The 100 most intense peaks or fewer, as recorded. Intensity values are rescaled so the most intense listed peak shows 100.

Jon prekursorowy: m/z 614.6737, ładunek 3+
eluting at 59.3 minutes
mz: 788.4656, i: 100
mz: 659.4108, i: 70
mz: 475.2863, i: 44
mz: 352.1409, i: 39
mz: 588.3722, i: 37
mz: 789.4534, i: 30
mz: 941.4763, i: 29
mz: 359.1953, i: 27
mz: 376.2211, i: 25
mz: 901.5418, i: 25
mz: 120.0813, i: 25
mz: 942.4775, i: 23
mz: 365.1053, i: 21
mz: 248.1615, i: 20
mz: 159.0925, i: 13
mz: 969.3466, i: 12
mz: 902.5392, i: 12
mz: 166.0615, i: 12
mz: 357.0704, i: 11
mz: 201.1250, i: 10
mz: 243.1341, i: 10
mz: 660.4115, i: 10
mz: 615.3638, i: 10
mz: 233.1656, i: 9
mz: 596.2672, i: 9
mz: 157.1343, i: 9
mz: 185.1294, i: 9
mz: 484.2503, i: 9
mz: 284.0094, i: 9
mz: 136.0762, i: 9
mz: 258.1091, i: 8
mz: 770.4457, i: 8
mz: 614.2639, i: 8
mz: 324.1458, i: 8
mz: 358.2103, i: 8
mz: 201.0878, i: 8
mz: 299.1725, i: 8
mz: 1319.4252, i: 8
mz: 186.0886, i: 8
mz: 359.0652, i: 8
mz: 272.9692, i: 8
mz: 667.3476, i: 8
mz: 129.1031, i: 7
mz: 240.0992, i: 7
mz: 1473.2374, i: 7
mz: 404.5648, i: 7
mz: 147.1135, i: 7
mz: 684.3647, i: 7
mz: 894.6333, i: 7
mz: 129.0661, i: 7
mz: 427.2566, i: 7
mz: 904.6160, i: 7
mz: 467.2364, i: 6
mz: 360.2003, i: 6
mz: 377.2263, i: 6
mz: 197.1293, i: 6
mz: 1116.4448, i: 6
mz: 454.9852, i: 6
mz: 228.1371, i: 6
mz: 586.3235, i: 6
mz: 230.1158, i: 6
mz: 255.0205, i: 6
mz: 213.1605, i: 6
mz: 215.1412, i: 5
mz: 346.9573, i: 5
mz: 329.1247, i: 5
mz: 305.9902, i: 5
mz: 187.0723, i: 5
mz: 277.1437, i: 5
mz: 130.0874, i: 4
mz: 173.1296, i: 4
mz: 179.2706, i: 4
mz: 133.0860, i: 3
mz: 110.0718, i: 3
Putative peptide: LGQGQSLEQLEALVQTK (confidence 0.99)
Mods: none
Elemental formula: C79H136N22O28
Calculated monoisotopic mass: 1840.9894 Da
Precursor error: +5.3 ppm
Bonds covered: 11 of 16
Species: Homo sapiens
Neutral mass: 1840.999 Da
Peak identities: 129.10 [y1-H2O+], 130.09 [y1-NH3+], 147.11 [y1+], 157.13 [int(AL-CO)], 173.13 [int(SL-CO)], 185.13 [int(AL)], 186.09 [int(GQ)], 201.09 [int(EA)], 201.13 [int(SL)], 213.16 [int(LV)], 215.14 [int(LE-CO)], 228.14 [int(VQ)], 230.12 [int(QT)], 240.10 [int(EQ-H2O)], 243.13 [int(LE)], 248.16 [y2+], 258.11 [int(EQ)], 299.17 [b3+], 358.21 [y3-H2O+], 359.20 [y3-NH3+], 360.20 [y3-NH3+ iso1], 376.22 [y3+], 377.23 [y3+ iso1], 427.26 [int(LEAL)], 475.29 [y4+], 484.25 [b5+], 588.37 [y5+], 659.41 [y6+], 660.41 [y6+ iso1], 667.35 [b7-NH3+], 684.36 [b7+], 770.45 [y7-H2O+], 788.47 [y7+], 901.54 [y8+], 902.54 [y8+ iso1], 941.48 [b9+], 942.48 [b9+ iso1]

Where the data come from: Taxon: Homo sapiens. Precursor fragmentation: HCD.